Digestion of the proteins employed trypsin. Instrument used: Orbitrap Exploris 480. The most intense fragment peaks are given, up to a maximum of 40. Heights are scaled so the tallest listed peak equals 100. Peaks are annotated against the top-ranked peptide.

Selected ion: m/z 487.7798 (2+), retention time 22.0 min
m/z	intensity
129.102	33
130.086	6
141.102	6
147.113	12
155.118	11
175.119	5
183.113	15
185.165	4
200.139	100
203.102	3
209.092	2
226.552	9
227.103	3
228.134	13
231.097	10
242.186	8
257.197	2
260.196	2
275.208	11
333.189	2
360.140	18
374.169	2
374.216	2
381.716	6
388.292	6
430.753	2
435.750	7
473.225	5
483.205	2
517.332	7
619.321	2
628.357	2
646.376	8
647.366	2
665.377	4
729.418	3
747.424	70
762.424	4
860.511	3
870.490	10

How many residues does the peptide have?
8 residues in total.

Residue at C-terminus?
It is lysine (K).

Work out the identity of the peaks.
147.113 (y(1)), 275.208 (y(2)), 388.292 (y(3)), 517.332 (y(4)), 646.376 (y(5)), 747.424 (y(6)), 374.216 (y(6)²⁺), 860.511 (y(7)), 430.753 (y(7)²⁺), 228.134 (b(2)), 129.102 (y(1)-H2O), 130.086 (y(1)-NH3), 257.197 (y(2)-H2O), 729.418 (y(6)-H2O), 200.139 (a(2)), 203.102 (internal TE-CO), 231.097 (internal TE), 242.186 (internal LK), 360.140 (internal TEE), 473.225 (internal ITEE)

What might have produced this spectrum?
* NITEELKK	confident

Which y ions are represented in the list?
y1, y2, y3, y4, y5, y6 and y7.

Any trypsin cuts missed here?
Yes, 1; the enzyme did not cut after K7.